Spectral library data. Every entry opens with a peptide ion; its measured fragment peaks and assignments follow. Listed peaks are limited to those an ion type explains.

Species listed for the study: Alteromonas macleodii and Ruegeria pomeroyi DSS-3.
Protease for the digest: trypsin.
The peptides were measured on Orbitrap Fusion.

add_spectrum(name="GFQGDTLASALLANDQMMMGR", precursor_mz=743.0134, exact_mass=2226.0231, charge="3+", peak_list=[(157.134, 15, "internal LA-CO"), (158.092, 7, "y1-NH3"), (175.119, 40, "y1"), (177.102, 83, "a2"), (185.128, 21, "internal LA"), (186.087, 16, "internal QG"), (187.144, 13, "internal TL-CO"), (199.180, 9, "internal LL-CO"), (205.097, 31, "b2"), (215.138, 16, "internal TL"), (227.175, 9, "internal LL"), (232.140, 38, "y2"), (274.103, 16, "internal GDT"), (276.133, 9, "internal FQ"), (301.114, 23, "internal QGD"), (333.154, 24, "b3"), (363.181, 36, "y3"), (494.221, 52, "y4"), (625.259, 42, "y5"), (736.294, 16, "y6-NH3"), (753.321, 58, "y6"), (859.396, 9, "b9-H2O"), (868.345, 49, "y7"), (930.434, 8, "b10-H2O"), (965.355, 16, "y8-NH3"), (982.386, 98, "y8"), (1036.397, 28, "y9-NH3"), (1043.515, 7, "b11-H2O"), (1053.423, 100, "y9"), (1061.527, 9, "b11"), (1149.490, 9, "y10-NH3"), (1166.505, 58, "y10"), (1279.598, 9, "y11")])
Match probability: 99%

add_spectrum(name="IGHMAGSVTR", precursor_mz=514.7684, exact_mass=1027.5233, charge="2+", peak_list=[(158.093, 4, "y1-NH3"), (167.093, 10, "internal GH-CO"), (175.120, 26, "y1"), (195.088, 28, "internal GH"), (241.112, 4, "internal HM-CO"), (259.140, 5, "y2-NH3"), (269.106, 19, "internal HM"), (280.177, 4, "a3"), (290.162, 11, "b3-H2O"), (308.172, 60, "b3"), (326.129, 11, "internal GHM"), (411.219, 3, "a4"), (429.717, 59, "y8 2+"), (439.213, 4, "b4"), (458.230, 22, "y9 2+"), (505.762, 5, "p-H2O 2+"), (510.251, 3, "b5"), (519.289, 39, "y5"), (590.326, 100, "y6"), (721.367, 100, "y7"), (915.447, 5, "y9")])
Match probability: 99%

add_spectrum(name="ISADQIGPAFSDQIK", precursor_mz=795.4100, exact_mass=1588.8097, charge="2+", peak_list=[(173.128, 7, "a2"), (183.113, 13, "b2-H2O"), (201.123, 15, "b2"), (254.149, 10, "b3-H2O"), (274.102, 13, "internal SAD"), (315.129, 13, "internal ADQ"), (371.228, 6, "y3-NH3"), (387.186, 11, "b4"), (388.254, 7, "y3"), (402.161, 19, "internal SADQ"), (487.249, 8, "a5"), (497.235, 10, "b5-H2O"), (498.219, 8, "b5-NH3"), (503.282, 6, "y4"), (515.245, 17, "b5"), (590.314, 15, "y5"), (737.380, 13, "y6"), (888.453, 7, "y8-NH3"), (905.470, 38, "y8"), (944.484, 5, "y9-H2O"), (962.492, 100, "y9"), (1075.575, 25, "y10"), (1186.611, 7, "y11-NH3"), (1203.640, 5, "y11"), (1318.662, 5, "y12")])
Match probability: 99%

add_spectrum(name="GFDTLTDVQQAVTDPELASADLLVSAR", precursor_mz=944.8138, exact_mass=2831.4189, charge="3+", peak_list=[(159.076, 12, "internal AS"), (175.119, 29, "y1"), (177.102, 13, "a2"), (185.128, 6, "internal LA"), (199.107, 19, "internal PE-CO"), (201.123, 6, "internal VT"), (205.097, 13, "b2"), (213.087, 16, "internal DP"), (215.139, 16, "internal TL"), (217.082, 13, "internal DT"), (227.102, 62, "internal PE"), (246.156, 7, "y2"), (320.125, 6, "b3"), (333.188, 37, "y3"), (340.189, 24, "internal PEL"), (342.129, 17, "internal DPE"), (387.188, 5, "internal AVTD"), (403.159, 10, "b4-H2O"), (411.222, 12, "internal PELA"), (421.172, 21, "b4"), (432.257, 26, "y4"), (471.221, 6, "internal DVQQ"), (516.245, 12, "b5-H2O"), (534.258, 5, "b5"), (545.342, 24, "y5"), (635.300, 6, "b6"), (658.424, 39, "y6"), (662.855, 6, "y13-NH3 2+"), (671.369, 21, "y13 2+"), (732.321, 6, "b7-H2O"), (773.448, 38, "y7"), (831.393, 7, "b8-H2O"), (844.486, 35, "y8"), (849.400, 6, "b8"), (931.521, 100, "y9"), (959.446, 12, "b9-H2O"), (977.456, 11, "b9"), (984.533, 5, "y10-H2O"), (1002.557, 94, "y10"), (1115.641, 30, "y11"), (1158.542, 5, "b11-H2O"), (1176.555, 11, "b11"), (1244.678, 13, "y12"), (1341.730, 48, "y13"), (1491.681, 6, "b14"), (1557.807, 17, "y15")])
Match probability: 99%